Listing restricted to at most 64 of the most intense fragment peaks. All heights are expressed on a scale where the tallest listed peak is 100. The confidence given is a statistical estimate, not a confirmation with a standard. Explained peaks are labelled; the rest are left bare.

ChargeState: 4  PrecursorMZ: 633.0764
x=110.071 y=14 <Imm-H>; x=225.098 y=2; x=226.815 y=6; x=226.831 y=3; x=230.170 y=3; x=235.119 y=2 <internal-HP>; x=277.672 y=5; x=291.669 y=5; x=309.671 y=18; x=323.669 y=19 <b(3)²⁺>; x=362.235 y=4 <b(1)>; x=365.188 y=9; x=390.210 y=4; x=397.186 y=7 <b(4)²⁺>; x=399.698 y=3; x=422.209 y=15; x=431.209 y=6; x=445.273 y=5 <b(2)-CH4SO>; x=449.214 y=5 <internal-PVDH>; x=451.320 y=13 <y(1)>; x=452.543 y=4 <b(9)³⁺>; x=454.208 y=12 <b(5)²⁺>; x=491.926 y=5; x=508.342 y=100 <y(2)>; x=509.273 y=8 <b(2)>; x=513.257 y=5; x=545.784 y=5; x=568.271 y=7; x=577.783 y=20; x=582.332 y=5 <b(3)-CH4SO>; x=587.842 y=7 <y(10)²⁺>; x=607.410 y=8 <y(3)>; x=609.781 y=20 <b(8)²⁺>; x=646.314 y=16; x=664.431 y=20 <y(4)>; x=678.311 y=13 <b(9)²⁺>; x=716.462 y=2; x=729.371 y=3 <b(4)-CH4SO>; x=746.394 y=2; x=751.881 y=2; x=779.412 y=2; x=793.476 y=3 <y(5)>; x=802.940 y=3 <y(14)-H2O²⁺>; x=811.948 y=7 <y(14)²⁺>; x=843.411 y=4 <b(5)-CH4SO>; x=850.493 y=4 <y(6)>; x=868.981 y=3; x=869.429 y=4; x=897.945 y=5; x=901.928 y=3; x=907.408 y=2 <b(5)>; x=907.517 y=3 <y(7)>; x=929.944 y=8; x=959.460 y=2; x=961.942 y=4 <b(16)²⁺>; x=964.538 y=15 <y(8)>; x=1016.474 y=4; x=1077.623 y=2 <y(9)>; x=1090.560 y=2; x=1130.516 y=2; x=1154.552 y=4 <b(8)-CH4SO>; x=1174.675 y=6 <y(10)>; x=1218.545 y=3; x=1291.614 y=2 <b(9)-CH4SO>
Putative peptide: (tmtpro)-GM(ox)HM(ox)NPVDHPLGGGEGVGK(tmtpro) [99%]
Chemical formula: C95[13C]14H175N27[15N]4O33S2; Calculated monoisotopic mass: 2528.2761 Da; Error: +0.2 ppm; Intensity explained: 65%; Observed mass: 2528.276 Da; Order taken from the database: P6-D8

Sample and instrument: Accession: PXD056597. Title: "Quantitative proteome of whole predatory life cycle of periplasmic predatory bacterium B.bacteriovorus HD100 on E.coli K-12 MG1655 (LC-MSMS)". Sample species: Bdellovibrio bacteriovorus HD100. Experimental condition: strain: HD100 and K-12 MG1655; material: cell pellet; genotype: wild type; medium: Ca/HEPES buffer. Enzyme: trypsin. Measured on Orbitrap Fusion Lumos.